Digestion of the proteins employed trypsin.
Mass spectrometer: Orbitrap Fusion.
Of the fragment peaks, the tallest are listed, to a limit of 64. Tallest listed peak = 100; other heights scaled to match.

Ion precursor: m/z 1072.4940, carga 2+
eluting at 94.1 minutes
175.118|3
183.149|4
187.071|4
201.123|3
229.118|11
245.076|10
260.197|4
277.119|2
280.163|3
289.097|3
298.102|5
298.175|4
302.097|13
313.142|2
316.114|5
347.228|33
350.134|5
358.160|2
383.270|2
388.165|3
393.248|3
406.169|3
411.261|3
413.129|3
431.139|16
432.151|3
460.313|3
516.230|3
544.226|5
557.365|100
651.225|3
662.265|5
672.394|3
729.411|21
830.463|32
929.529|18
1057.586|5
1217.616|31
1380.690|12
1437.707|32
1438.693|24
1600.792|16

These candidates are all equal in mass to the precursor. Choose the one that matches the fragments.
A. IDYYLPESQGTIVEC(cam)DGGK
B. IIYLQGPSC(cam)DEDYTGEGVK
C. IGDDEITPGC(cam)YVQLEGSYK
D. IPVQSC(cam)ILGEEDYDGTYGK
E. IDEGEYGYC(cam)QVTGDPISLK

E
Counting the matched b and y ions gives 2 for A, 0 for B, 0 for C, 0 for D and 15 for E.

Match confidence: confident
Ion assignments:
  557.365 y5
  347.228 y3
  830.463 y8
  1437.707 y13
  1217.616 y11
  729.411 y7
  929.529 y9
  431.139 internal DEGE
  302.097 internal DEG
  1380.690 y12
  229.118 b2
  245.076 internal DE
  1057.586 y10
  316.114 internal EGE
  544.226 b5
  298.102 internal EGE-H2O
  350.134 internal GEY
  260.197 y2
  298.175 internal PIS
  187.071 internal EG
  672.394 y6
  201.123 a2
  460.313 y4
  411.261 internal PISL
  289.097 internal C(cam)Q
  516.230 a5
  388.165 internal C(cam)QV
  280.163 internal PIS-H2O
  358.160 b3